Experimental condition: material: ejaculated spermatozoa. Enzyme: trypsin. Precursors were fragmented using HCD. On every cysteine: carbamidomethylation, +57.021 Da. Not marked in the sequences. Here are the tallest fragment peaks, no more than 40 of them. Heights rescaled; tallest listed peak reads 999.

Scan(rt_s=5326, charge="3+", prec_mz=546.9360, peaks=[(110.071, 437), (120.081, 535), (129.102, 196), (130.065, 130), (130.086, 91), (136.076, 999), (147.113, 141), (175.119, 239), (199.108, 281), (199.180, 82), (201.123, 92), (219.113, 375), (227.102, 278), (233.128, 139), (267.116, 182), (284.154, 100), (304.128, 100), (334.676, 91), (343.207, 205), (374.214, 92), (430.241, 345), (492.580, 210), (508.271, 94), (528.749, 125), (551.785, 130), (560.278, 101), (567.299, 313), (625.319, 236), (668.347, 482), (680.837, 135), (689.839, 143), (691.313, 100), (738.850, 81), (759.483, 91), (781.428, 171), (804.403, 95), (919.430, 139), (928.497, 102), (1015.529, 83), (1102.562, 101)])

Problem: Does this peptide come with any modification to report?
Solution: No modifications to list.

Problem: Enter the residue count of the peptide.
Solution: The peptide has 14 residues.

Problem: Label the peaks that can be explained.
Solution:
mz,ion
175.119,y1
343.207,y3
430.241,y4
567.299,y5
284.154,y5 2+
668.347,y6
334.676,y6 2+
781.428,y7
928.497,y8
1015.529,y9
508.271,y9 2+
1102.562,y10
551.785,y10 2+
625.319,y11 2+
689.839,y12 2+
492.580,y13 3+
680.837,y12-H2O 2+
233.128,a2
199.108,int PE-CO
227.102,int PE
110.071,Imm-H
120.081,Imm-F
136.076,Imm-Y

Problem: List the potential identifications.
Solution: YPEFSSFITHSPAR
Estimated confidence: 99%